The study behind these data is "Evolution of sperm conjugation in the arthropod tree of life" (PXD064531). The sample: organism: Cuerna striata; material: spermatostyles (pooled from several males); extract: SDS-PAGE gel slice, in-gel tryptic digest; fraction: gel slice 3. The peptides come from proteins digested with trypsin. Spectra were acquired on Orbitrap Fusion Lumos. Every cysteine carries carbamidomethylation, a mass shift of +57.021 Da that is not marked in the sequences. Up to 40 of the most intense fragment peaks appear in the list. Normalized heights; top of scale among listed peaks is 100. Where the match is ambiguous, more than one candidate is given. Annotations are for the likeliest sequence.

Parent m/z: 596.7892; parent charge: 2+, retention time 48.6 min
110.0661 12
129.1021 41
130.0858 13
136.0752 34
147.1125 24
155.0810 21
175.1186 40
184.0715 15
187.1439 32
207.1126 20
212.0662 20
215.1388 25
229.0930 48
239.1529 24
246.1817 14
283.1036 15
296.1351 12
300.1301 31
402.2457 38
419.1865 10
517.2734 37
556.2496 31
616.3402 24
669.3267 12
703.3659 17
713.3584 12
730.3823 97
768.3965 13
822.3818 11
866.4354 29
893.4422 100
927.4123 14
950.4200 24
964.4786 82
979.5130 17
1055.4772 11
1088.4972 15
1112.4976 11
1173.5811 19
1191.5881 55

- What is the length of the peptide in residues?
  Number of residues: 10.

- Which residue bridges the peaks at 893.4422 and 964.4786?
  Subtraction gives 71.0364, which matches the residue mass of alanine (A) (71.0371).

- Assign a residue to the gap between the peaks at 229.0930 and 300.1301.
  The gap equals 71.0371 and corresponds to alanine (A), which has a residue mass of 71.0371.

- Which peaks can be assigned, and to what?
  y1 (175.1186) | y3 (402.2457) | y4 (517.2734) | y5 (616.3402) | y6 (730.3823) | y7 (893.4422) | y8 (964.4786) | b2 (229.0930) | b3 (300.1301) | y6-NH3 (713.3584) | b2-NH3 (212.0662) | b3-NH3 (283.1036) | imm Y (136.0752)

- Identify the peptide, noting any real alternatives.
  NNAYNVDLNR (prob. 0.99)

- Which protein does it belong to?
  Peptidase M14 domain-containing protein (g.32193, A0A1B6GCF9, Cuerna arida), residues 157 to 166.

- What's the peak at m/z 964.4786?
  At m/z 964.4786 the ion is y8, which denotes the last 8 residues (AYNVDLNR), charge 1+.

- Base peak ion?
  The annotation at m/z 893.4422 is y7, which stands for the last 7 residues (YNVDLNR), charge 1+.

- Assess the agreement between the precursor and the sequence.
  The calculated m/z equals 596.7889; accordingly, the error equals +0.5 ppm.